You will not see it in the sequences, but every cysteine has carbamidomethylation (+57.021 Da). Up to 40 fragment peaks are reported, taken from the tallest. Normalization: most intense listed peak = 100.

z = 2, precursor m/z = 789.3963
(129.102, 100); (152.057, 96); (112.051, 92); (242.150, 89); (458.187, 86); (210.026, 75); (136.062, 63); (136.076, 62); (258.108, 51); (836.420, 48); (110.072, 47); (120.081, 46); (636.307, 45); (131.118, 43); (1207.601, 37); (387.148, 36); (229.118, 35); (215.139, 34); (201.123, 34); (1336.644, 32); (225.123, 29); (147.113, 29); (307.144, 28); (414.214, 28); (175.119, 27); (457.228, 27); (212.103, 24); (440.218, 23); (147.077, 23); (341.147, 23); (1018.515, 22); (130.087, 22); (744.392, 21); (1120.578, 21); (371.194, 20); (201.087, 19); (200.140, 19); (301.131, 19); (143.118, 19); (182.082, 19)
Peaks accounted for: y1-H2O at 129.102 | y1-NH3 at 130.087 | y1 at 147.113 | b2-NH3 at 225.123 | b2 at 242.150 | y2 at 307.144 | b3 at 371.194 | b4-H2O at 440.218 | y5 at 636.307 | y7 at 836.420 | y10 at 1120.578 | y11 at 1207.601 | y12 at 1336.644
Rank 1: LQESGQVTVSELCK
Match probability: 99%
Mods: only the fixed ones; Formula: C65H112N18O25S; Monoisotopic mass: 1576.7767 Da; Error: +0.9 ppm; Bonds covered: 7 of 13; Organism: Mus musculus; Measured neutral mass: 1576.778 Da

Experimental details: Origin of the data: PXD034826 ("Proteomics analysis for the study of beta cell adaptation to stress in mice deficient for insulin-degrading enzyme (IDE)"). Sample origin: Mus musculus. Recorded for this sample: strain: NOD; material: pancreatic islets. Protease: trypsin. Mass spectrometer: timsTOF. Fragment peaks have been charge-reduced to 1+ wherever their charge could be determined.